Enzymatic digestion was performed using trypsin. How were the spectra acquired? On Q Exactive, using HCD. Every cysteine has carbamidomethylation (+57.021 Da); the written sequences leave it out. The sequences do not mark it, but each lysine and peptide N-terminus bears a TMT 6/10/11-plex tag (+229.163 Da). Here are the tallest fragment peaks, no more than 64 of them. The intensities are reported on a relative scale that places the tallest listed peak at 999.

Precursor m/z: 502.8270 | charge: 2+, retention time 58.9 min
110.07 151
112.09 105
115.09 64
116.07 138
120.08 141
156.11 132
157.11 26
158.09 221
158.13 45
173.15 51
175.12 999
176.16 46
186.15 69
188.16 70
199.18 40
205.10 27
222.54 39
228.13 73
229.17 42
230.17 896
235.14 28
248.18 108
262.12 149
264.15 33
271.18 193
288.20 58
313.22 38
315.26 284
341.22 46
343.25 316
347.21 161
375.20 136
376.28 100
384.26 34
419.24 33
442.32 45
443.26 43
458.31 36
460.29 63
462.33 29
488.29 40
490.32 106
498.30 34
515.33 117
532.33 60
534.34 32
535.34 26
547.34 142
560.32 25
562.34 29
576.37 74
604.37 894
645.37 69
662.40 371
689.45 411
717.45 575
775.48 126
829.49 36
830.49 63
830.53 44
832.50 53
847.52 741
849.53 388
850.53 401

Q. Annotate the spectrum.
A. {"imm(R-NH3)": 112.09, "imm(F)": 120.08, "y1-H2O": 157.11, "y1-NH3": 158.09, "y1": 175.12, "internal FG": 205.10, "internal GGL": 228.13, "intact tag": 230.17, "internal FGG": 262.12, "y2-NH3": 271.18, "y2": 288.20, "a1": 315.26, "internal GGLI": 341.22, "b1": 343.25, "internal FGGL": 375.20, "y3-NH3": 384.26, "y4": 458.31, "a2": 462.33, "b2": 490.32, "y5-NH3": 498.30, "y5": 515.33, "b3": 547.34, "a4": 576.37, "b4": 604.37, "y6-NH3": 645.37, "y6": 662.40, "a5": 689.45, "b5": 717.45, "b6": 830.53}

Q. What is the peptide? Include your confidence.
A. IFGGLIR (0.99)